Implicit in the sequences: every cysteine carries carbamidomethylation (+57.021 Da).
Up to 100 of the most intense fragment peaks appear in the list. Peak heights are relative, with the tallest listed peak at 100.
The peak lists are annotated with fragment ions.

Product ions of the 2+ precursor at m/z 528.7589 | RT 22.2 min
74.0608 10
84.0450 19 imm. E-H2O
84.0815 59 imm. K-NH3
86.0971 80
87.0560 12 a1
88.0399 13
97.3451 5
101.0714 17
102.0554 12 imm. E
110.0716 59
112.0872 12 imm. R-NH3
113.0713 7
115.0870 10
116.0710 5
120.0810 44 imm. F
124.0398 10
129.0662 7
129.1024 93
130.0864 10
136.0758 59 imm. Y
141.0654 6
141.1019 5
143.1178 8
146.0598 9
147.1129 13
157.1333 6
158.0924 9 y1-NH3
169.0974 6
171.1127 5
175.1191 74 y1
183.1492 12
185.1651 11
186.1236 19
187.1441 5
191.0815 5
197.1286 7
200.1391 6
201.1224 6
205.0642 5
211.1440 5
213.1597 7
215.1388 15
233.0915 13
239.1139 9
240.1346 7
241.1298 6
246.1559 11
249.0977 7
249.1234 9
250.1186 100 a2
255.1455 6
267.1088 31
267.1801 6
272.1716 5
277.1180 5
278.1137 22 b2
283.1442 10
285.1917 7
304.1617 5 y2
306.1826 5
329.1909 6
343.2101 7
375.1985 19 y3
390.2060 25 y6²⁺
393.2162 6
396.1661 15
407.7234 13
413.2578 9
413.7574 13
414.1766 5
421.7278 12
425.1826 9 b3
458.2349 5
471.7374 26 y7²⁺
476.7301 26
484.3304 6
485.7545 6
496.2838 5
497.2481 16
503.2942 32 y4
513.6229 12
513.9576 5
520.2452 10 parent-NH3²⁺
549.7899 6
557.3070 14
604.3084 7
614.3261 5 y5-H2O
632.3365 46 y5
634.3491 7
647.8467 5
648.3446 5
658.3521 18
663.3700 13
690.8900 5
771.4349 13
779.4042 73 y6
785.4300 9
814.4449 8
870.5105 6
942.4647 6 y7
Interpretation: NYFEKAER
ID confidence: confident
PTMs: none | Molecular formula: C47H69N13O15 | Calculated monoisotopic mass: 1055.5036 Da | Bonds covered: 7 of 7 | Neutral mass: 1055.503 Da | Residues whose order the peaks leave open: none

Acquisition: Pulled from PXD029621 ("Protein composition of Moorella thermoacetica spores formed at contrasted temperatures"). Organism of origin: Moorella thermoacetica ATCC 39073. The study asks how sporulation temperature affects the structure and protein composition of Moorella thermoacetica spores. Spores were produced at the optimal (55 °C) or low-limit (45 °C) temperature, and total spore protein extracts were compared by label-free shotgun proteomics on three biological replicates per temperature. Sample conditions: strain: ATCC 39073; material: spores; treatment: sporulation at 55 °C; medium: meat liver agar; extract: total spore protein extract. Digest: trypsin. Fragmentation by HCD; spectra measured on Exactive Plus.